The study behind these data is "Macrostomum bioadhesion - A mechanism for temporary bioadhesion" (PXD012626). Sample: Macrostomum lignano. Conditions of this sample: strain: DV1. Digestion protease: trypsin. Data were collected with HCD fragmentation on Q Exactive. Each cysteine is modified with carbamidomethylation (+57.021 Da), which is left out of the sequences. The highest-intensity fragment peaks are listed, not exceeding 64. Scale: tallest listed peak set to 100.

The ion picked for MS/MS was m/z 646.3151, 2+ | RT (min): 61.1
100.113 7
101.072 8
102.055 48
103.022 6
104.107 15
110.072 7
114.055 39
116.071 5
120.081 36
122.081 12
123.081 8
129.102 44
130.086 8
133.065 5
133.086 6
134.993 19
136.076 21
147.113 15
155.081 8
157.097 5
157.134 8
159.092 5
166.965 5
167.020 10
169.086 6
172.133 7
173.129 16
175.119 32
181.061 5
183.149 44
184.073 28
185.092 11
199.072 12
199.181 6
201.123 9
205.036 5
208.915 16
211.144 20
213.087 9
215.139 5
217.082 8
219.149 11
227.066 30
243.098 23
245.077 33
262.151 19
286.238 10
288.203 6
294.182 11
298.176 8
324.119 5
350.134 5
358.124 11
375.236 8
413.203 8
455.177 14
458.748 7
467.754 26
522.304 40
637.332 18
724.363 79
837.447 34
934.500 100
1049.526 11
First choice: [Acetyl]-AEDPLSDFLSR (confidence 99%)
Modified residues: acetylation on the N-terminus
Formula: C56H86N14O21
Calculated mass: 1290.6092 Da
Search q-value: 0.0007
Neutral mass: 1290.616 Da
Order taken from the database: none
Explained peaks:
- y8, 934.500
- y6, 724.363
- imm(E), 102.055
- internal-PL-CO, 183.149
- y4, 522.304
- b1, 114.055
- imm(F), 120.081
- y7, 837.447
- internal-ED, 245.077
- y1, 175.119
- internal-ED-H2O, 227.066
- y8^2, 467.754
- b2, 243.098
- internal-PL, 211.144
- y2, 262.151
- y5, 637.332
- internal-LS-CO, 173.129
- b4, 455.177
- y9, 1049.526
- internal-DP-CO, 185.092
- b3, 358.124
- internal-LS, 201.123
- internal-DP, 213.087
- internal-ED-CO, 217.082
- internal-PLS, 298.176
- internal-DPLS, 413.203
- y3, 375.236
- y8-H2O^2, 458.748
- internal-SDF, 350.134